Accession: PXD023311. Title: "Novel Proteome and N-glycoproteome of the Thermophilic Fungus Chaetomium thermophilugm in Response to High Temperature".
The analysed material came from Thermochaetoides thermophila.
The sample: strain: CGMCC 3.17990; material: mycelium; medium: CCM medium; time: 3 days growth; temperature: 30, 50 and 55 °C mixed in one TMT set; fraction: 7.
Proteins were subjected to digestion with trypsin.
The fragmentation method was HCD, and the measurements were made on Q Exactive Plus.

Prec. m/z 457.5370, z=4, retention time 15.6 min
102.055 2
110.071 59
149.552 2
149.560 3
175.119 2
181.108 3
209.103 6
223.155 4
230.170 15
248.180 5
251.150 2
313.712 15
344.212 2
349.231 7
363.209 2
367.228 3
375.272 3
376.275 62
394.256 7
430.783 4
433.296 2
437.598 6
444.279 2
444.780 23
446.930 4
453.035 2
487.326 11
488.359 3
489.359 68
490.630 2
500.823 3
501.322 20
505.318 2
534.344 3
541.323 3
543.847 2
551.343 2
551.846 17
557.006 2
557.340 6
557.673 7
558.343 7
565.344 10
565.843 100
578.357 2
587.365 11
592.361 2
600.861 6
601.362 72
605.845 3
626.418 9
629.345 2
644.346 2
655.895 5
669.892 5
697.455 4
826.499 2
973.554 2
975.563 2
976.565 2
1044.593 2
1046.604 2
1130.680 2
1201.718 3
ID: [+229.1629]-AK[+229.1629]ETIEAHIK[+229.1629]
Confidence: 99%
Modified residues: a TMT 6/10/11-plex tag on the N-terminus, a TMT 6/10/11-plex tag on K2 and a TMT 6/10/11-plex tag on K10; Bonds covered: 7 of 9; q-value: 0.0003; From protein: aldehyde dehydrogenase (NAD(+)) (CTHT_0031090, G0S486); Location: 313-322; Taxon: Chaetomium thermophilum; Neutral mass: 1826.119 Da
Peak labels:
ion	m/z
y1	376.275
y2	489.359
y3	626.418
y3++	313.712
y4	697.455
y4++	349.231
y5	826.499
b3++	394.256
b4++	444.780
b5++	501.322
b6	1130.680
b6++	565.843
b7	1201.718
b7++	601.362
b8++	669.892
b8+++	446.930
b7-H2O++	592.361
precursor-H2O++++	453.035
int. AH-CO	181.108
int. AH	209.103
int. HI-CO	223.155
int. HI	251.150
immonium E	102.055
immonium H	110.071
whole tag	230.170